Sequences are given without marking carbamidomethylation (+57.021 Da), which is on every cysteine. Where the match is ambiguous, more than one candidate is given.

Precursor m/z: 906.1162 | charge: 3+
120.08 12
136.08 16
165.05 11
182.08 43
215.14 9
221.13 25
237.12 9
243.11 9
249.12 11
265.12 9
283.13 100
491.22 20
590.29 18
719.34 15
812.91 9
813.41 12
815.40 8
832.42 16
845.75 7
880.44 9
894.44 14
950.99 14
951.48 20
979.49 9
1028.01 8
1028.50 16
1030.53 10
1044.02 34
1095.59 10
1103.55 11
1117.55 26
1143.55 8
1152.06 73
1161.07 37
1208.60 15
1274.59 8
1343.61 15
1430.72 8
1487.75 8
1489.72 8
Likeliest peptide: TFNQVEIKPEMIGHYLGEFSITY
Est. probability: 99%
PTMs: none | Precursor mass error: +0.5 ppm | Intensity explained: 81% | Bonds covered: 15 of 22 | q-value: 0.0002 | From protein: Small ribosomal subunit protein uS19 (RPS15, P62841) | Residues: 101-123 | Protein's organism: Homo sapiens | Measured neutral mass: 2715.327 Da
Annotation:
120.08  immonium F
136.08  immonium Y
182.08  y1
215.14  int. IT
221.13  a2
243.11  int. NQ
249.12  b2
265.12  y2-H2O
283.13  y2
491.22  b4
590.29  b5
719.34  b6
812.91  b14^2
813.41  b14^2 iso1
815.40  b7-NH3
832.42  b7
894.44  b15^2
950.99  b16^2
951.48  b16^2 iso1
979.49  b17^2
1044.02  b18^2
1117.55  b19^2
1152.06  b20-H2O^2
1161.07  b20^2
1208.60  b21-H2O^2
1487.75  b13

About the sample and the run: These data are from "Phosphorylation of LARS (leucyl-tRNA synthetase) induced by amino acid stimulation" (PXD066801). Biological source: Homo sapiens. Sample conditions: strain: HEK293T; material: cells; genotype: overexpression of FLAG-tagged LARS; extract: anti-FLAG affinity purification, in-gel digest of LARS band. Digestion was done with trypsin. Acquisition instrument: Orbitrap Eclipse.